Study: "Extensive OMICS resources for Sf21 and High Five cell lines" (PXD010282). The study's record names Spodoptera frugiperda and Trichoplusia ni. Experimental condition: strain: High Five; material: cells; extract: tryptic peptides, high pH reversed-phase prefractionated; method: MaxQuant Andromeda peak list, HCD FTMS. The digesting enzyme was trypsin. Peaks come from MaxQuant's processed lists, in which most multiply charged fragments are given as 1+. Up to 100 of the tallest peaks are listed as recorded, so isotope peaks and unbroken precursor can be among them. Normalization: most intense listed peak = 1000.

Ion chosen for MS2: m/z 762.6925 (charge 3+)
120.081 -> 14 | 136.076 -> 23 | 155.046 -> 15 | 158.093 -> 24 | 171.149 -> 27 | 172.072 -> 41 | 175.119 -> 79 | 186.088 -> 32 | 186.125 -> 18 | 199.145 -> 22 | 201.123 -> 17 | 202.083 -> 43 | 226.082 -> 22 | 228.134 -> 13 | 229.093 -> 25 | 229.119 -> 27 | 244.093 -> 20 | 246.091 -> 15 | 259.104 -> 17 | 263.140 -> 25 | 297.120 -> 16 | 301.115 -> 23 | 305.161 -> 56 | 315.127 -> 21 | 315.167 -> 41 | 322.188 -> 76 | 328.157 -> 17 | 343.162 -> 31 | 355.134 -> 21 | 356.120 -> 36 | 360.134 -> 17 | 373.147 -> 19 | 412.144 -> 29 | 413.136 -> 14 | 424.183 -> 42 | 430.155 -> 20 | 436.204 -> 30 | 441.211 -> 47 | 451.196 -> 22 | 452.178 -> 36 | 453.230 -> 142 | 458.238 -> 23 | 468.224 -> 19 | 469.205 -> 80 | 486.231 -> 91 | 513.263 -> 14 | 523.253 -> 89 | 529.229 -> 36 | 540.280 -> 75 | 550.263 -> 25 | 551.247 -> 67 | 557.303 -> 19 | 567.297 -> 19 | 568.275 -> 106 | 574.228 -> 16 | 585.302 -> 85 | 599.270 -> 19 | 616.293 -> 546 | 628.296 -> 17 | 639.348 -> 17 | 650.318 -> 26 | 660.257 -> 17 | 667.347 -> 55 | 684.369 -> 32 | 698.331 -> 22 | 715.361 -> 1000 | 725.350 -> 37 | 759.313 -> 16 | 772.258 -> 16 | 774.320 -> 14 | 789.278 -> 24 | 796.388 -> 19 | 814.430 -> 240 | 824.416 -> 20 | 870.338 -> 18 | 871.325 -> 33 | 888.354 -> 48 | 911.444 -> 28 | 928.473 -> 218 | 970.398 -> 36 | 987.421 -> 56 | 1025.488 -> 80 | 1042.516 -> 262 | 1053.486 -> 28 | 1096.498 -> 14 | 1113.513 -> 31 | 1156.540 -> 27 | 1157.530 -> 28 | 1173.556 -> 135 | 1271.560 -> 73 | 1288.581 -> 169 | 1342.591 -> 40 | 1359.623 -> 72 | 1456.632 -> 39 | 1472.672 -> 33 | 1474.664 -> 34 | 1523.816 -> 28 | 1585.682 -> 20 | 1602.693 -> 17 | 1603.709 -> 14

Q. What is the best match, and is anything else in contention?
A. GNSNLVVENADMNNVVYMFR [near certain, 99%]

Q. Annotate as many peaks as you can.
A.
y5 715.361
y4 616.293
y8 1042.516
y6 814.430
y7 928.473
y10 1288.581
y3 453.230
y9 1173.556
b6-NH3 568.275
b5 486.231
b6 585.302
b5-NH3 469.205
y8-NH3 1025.488
y1 175.119
y2 322.188
y10-NH3 1271.560
y11 1359.623
y2-NH3 305.161
b7-NH3 667.347
int(NS) 202.083
b2 172.072
int(SNL) 315.167
y11-NH3 1342.591
y12-NH3 1456.632
b4-NH3 356.120
b7 684.369
int(NA) 186.088
b11 1113.513
int(VEN) 343.162
y3-NH3 436.204
y7-NH3 911.444
int(VE) 229.119
y9-NH3 1156.540
int(VV-CO) 171.149
int(VY) 263.140
int(NN) 229.093
y1-NH3 158.093
a5 458.238
int(NAD) 301.115
imm(Y) 136.076
int(EN-H2O) 226.082
int(VV) 199.145
y5-NH3 698.331
b4-H2O 355.134
y13-NH3 1585.682
int(ENAD) 430.155
int(EN) 244.093
y4-NH3 599.270
b5-H2O 468.224
b4 373.147
b8-NH3 796.388
a6 557.303
b3 259.104
y13 1602.693
int(MNN) 360.134
int(VE-CO) 201.123
b2-NH3 155.046
int(MN) 246.091
imm(F) 120.081
b11-NH3 1096.498
y13 M+1 1603.709
int(NL) 228.134

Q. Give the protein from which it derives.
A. Adenylyl cyclase-associated protein (LOC113502194, A0A7E5WFG4, Trichoplusia ni), residues 401 to 420.

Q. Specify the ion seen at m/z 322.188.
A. m/z 322.188: y2, the last 2 residues (FR), charge 1+.

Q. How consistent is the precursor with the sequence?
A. The m/z should be 762.6929 in theory, so the error is -0.5 ppm.

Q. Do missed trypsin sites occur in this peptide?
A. The peptide contains none.